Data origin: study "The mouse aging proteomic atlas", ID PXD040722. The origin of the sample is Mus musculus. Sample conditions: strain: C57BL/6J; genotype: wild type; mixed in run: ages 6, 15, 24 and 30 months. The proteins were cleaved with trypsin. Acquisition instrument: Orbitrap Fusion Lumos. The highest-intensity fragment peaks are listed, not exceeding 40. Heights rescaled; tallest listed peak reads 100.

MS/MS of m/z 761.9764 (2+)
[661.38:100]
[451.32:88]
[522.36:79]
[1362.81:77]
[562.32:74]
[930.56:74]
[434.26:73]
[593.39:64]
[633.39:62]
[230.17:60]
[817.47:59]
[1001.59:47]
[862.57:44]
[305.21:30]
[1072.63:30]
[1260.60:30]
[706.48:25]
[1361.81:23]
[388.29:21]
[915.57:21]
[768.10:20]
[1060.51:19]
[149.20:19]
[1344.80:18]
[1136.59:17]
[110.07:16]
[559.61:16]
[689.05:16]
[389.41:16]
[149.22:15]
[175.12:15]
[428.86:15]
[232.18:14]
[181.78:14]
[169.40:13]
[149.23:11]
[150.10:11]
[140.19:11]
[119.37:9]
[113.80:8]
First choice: [TMTpro]-EQVVGLAAK[TMTpro] [0.99]
Formula: C56[13C]14H121N13[15N]4O19
Intensity explained: 62%
Cleavages seen: 7 of 8
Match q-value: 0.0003
Protein: Heat shock 70 kDa protein 14 (Hspa14, Q99M31)
Taxon: Mus musculus
Precursor neutral mass: 1521.938 Da
Interpreted peaks: 305.21 [intact tag] | 434.26 [b1] | 451.32 [y1] | 522.36 [y2] | 562.32 [b2] | 593.39 [y3] | 633.39 [a3] | 661.38 [b3] | 706.48 [y4] | 817.47 [b5] | 862.57 [y6] | 930.56 [b6] | 1001.59 [b7] | 1072.63 [b8]